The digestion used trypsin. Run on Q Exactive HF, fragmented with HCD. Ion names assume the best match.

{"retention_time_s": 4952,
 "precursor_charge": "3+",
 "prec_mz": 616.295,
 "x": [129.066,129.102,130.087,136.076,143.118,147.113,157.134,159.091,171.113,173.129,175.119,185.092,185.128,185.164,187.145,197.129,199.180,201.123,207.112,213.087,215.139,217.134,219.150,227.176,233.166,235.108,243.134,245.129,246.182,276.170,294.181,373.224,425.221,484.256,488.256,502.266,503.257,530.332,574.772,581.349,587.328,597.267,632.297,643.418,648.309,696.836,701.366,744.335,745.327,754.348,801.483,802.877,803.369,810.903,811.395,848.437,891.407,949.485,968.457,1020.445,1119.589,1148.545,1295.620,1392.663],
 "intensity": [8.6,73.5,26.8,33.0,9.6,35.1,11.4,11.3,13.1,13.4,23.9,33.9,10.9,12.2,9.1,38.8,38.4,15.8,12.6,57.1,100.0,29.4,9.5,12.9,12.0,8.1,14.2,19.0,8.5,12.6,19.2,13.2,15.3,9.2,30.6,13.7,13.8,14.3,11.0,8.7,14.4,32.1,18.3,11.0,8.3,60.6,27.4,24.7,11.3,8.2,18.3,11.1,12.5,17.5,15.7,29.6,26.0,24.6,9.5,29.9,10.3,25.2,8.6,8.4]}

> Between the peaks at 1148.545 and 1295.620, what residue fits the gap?
Gap 147.075: phenylalanine (F), residue mass 147.068.

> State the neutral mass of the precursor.
Multiplying (m/z − 1.00728) by 3 gives a neutral mass of 1845.863 Da.

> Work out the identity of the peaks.
y1 +K = 147.11 | y2 +F = 294.18 | y3 +M = 425.22 | y5 +GD = 597.27 | y6 +F = 744.34 | y7 +F = 891.41 | y8 +E = 1020.45 | y9 +K = 1148.55 | y9^2 = 574.77 | y10 +F = 1295.62 | y10^2 = 648.31 | y11 +P = 1392.66 | y11^2 = 696.84 | y12^2 +D = 754.35 | y13^2 +P = 802.88 | b2 +EL = 243.13 | y1-H2O = 129.10 | y1-NH3 = 130.09 | y2-H2O = 276.17 | a2 = 215.14 | internal-PFK = 373.22 | internal-PFKE = 502.27

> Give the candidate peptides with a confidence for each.
1) ELPDPFKEFFGDMFK [0.99]

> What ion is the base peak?
The identity of the m/z 215.139 peak is a2: the first 2 residues (EL), charge 1+, minus CO.

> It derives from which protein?
Do/DeqQ family serine protease (SAMN05192545_3357, A0ABY0UWY4, Maribacter dokdonensis), residues 98 to 112 (not unique: other genes encoding it, 3).

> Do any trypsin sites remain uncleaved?
Cleavage was missed after K7, for a total of 1.